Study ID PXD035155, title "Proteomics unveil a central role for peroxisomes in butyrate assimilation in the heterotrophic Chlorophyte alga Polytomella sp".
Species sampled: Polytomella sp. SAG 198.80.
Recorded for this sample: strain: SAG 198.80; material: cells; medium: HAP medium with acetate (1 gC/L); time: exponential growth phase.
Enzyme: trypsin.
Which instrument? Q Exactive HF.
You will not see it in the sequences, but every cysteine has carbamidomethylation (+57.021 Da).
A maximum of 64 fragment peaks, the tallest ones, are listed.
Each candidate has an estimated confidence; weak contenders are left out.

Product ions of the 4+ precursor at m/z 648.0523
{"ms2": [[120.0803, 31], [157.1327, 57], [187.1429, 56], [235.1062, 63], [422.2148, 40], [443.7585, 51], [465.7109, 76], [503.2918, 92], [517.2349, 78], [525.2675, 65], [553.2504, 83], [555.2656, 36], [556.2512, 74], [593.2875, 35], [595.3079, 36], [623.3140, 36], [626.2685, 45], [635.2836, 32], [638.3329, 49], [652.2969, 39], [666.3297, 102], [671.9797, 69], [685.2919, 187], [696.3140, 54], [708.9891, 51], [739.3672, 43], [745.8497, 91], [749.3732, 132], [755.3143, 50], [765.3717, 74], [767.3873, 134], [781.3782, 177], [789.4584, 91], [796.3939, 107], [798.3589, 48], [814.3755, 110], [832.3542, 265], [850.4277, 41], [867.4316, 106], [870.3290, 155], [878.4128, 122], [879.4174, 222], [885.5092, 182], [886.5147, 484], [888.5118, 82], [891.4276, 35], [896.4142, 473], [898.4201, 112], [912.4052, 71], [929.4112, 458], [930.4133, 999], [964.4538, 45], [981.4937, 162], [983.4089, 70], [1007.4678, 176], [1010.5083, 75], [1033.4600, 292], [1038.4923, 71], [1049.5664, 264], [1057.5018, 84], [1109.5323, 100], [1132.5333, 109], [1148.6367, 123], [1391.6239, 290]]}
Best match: ALDFESGIEHVMQVHDYDGASLR, probability 90%
Precursor error: -6.3 ppm; Intensity explained: 20%; Protein match: CRAL-TRIO domain-containing protein (PPAR00522_LOCUS21386, A0A7S0VKZ0); Location: 164-186; Order not fixed by the main ion series: A1-E5, S6-E9, M12-Q13, H15-D16, Y17-D18, G19-R23
Peaks accounted for: Imm-F = 120.0803 | a2 = 157.1327 | y5 = 503.2918 | y9²⁺ = 517.2349 | y18³⁺ = 671.9797 | y12²⁺ = 696.3140 | y13²⁺ = 745.8497 | y7 = 781.3782 | y14²⁺ = 814.3755 | y18²⁺ = 1007.4678 | y9 = 1033.4600 | y10 = 1132.5333 | y12 = 1391.6239